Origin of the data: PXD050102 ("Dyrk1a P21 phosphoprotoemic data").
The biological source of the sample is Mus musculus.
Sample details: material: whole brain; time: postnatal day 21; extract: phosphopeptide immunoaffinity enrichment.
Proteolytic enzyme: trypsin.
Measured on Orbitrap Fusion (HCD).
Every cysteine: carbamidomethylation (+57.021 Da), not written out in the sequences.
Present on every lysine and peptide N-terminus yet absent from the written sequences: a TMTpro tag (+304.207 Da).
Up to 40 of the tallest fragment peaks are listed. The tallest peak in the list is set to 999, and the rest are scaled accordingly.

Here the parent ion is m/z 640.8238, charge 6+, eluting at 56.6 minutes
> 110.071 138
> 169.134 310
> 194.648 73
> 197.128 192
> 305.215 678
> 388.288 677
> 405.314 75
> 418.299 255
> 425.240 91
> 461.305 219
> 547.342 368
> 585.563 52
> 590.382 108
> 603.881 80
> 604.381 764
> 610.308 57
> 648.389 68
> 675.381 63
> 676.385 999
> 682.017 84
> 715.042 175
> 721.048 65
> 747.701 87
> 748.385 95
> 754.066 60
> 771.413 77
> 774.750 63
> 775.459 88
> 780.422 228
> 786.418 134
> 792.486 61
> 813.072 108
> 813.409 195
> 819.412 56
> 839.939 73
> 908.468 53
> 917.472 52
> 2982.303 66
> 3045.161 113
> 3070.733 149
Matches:
1. LEEVKPVVEVHHQS[Phospho]EQES[Phospho]S[Phospho]GRKR, probability 0.45
Observed mass: 3838.899 Da
Peak annotations: 110.071: Imm-H; 305.215: tag ion; 418.299: b1; 425.240: internal-PVVE; 547.342: b2; 604.381: b5^2+; 648.389: a3; 676.385: b3; 775.459: b4